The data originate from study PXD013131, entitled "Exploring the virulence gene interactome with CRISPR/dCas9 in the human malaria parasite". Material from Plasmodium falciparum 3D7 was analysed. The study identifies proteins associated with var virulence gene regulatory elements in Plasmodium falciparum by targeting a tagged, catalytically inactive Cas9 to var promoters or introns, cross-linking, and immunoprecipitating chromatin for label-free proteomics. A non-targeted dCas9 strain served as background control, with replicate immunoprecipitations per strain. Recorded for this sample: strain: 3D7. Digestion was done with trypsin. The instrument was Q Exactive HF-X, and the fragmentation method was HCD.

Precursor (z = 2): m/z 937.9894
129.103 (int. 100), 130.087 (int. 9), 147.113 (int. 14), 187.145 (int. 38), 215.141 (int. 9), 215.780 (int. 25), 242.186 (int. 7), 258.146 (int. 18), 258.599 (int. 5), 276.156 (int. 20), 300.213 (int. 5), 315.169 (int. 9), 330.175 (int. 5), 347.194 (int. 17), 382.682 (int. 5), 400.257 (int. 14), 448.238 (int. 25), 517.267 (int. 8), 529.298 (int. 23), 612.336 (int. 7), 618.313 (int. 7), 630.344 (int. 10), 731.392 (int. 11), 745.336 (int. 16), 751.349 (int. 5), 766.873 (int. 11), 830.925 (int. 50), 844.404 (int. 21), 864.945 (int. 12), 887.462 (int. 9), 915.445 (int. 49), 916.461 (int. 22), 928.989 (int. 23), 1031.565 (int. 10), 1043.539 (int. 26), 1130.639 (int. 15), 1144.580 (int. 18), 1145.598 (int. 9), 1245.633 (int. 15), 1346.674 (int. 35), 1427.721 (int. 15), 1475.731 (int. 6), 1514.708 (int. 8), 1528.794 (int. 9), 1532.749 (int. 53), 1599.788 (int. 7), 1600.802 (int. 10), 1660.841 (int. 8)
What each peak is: {"147.113": "y1", "276.156": "y2", "347.194": "y3", "448.238": "y4", "745.336": "y7", "844.404": "y8", "915.445": "y9", "1043.539": "y10", "1144.580": "y11", "1245.633": "y12", "1346.674": "y13", "1475.731": "y14", "1532.749": "y15", "766.873": "y15^2", "1660.841": "y16", "830.925": "y16^2", "887.462": "y17^2", "215.141": "b2", "400.257": "b4", "529.298": "b5", "630.344": "b6", "731.392": "b7", "1031.565": "b10", "1130.639": "b11", "1427.721": "b14", "1528.794": "b15", "864.945": "b17^2", "129.103": "y1-H2O", "130.087": "y1-NH3", "258.146": "y2-H2O", "1514.708": "y15-H2O", "612.336": "b6-H2O", "187.145": "a2", "928.989": "parent-H2O^2", "242.186": "internal LK", "315.169": "internal KGE"}
Peptide call: TLKGETTTKAVD[Dehydrated]AETAEK (possible); TLKGETTTKAVDAE[Dehydrated]TAEK (unlikely)
From protein: Immunoglobulin G-binding protein G (spg, P06654) | Location: 307-324 | Measured neutral mass: 1873.964 Da